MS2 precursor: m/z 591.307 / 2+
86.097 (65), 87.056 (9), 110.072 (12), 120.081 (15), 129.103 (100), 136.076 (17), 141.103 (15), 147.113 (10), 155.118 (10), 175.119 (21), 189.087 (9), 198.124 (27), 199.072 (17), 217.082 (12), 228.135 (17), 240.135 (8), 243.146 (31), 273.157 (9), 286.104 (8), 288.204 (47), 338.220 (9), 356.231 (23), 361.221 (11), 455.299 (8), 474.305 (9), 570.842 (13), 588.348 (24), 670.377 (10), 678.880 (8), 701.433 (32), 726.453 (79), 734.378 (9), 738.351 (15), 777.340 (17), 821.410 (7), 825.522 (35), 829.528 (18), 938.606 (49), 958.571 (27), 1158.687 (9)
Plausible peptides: unknown
Observed mass: 1180.599 Da

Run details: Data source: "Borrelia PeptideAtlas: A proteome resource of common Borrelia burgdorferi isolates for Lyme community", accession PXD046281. The sample was obtained from Borreliella burgdorferi. Sample details: run type: fraction series; strain: B31-5A4; extract: total proteome, high pH reversed-phase fractionation; fraction: fraction 10.